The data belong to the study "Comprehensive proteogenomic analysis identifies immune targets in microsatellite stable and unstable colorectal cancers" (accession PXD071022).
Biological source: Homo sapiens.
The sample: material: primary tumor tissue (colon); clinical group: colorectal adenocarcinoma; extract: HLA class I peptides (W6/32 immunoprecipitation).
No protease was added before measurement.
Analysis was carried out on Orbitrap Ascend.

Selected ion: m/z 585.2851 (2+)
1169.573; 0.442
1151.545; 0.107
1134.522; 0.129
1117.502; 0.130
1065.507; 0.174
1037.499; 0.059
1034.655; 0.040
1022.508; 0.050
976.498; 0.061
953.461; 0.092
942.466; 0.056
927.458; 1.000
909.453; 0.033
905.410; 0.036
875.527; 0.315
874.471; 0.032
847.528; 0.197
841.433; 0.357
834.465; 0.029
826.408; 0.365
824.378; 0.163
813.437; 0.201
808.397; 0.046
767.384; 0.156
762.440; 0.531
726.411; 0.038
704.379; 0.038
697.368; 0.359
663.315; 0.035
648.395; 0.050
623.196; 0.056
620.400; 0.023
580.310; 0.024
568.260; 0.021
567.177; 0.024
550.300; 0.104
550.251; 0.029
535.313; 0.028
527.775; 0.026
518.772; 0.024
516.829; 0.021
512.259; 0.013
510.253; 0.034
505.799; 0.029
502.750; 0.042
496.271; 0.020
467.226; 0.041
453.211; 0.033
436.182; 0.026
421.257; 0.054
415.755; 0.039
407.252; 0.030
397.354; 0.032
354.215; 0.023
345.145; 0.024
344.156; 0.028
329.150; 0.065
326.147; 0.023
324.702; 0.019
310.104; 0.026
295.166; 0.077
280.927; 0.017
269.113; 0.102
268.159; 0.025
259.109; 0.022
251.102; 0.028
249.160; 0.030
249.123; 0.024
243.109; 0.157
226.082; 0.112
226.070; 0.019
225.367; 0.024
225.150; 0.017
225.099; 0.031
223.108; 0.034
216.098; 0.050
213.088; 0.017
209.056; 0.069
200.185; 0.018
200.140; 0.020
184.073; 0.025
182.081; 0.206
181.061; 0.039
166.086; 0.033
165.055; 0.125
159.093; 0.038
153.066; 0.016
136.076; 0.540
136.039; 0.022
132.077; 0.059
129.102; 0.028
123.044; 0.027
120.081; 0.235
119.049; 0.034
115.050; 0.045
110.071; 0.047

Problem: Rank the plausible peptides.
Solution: NQTEFERVF (0.99)

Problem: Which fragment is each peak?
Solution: y7 927.458; y6 826.408; y5 697.368; imm. F 120.081; b2 243.109; b2-NH3 226.082; y4 550.300; y8-H2O 1037.499; y3 421.257; y6-H2O 808.397; b7 905.410; y1 166.086; y7-H2O 909.453; b7^2 453.211; b2-H2O 225.099; b3 344.156; b3-H2O 326.147
Looks chimeric with: RLHQINIYL [z=2] - y2 295.166; b3 407.252; b4 535.313; b5 648.395; b6 762.440; b7 875.527